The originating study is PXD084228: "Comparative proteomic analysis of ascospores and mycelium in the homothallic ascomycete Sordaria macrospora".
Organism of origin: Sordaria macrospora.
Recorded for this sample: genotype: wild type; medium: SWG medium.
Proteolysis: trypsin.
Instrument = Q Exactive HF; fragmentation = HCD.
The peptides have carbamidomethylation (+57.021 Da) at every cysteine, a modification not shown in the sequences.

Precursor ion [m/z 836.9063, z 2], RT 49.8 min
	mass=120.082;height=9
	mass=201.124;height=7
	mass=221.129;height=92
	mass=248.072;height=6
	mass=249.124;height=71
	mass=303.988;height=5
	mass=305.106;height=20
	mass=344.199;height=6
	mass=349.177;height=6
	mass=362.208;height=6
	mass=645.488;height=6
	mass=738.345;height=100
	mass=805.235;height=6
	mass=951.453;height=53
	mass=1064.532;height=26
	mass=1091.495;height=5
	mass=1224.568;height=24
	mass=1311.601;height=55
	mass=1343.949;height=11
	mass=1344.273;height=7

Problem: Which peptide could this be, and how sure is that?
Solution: TFISCINVPYESSR
Chance of being right: 0.99

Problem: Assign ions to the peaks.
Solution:
  120.082 imm. F
  201.124 int(IS)
  221.129 a2+
  248.072 int(SC)
  249.124 b2+
  344.199 b3-H2O+
  362.208 b3+
  738.345 y6+
  951.453 y8+
  1064.532 y9+
  1224.568 y10+
  1311.601 y11+

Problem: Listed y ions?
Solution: y6, y8, y9, y10 and y11.

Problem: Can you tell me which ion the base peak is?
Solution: The ion y6+ gives the peak at m/z 738.345; it corresponds to the last 6 residues (PYESSR), charge 1+.

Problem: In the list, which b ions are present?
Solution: b2 and b3.

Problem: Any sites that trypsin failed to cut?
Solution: Zero.